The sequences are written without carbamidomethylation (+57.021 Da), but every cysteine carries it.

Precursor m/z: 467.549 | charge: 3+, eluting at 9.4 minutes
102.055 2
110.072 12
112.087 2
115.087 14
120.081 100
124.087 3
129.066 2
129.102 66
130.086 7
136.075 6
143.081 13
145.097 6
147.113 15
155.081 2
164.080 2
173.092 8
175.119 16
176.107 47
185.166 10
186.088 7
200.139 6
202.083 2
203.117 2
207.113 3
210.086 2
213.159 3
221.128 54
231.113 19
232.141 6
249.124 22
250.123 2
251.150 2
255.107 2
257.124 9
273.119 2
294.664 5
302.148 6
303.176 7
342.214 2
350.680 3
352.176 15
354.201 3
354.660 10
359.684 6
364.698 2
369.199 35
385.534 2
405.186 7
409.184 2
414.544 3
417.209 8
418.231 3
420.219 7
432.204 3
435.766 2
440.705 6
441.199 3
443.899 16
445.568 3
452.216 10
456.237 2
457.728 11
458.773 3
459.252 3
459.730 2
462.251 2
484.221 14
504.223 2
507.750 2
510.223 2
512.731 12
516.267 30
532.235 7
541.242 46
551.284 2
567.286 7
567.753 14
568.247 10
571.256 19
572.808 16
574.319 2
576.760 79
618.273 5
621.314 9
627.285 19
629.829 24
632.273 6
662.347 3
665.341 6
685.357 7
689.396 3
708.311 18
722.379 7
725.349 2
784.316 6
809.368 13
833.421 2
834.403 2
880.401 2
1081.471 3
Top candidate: no reliable match

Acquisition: The proteins had been digested by trypsin.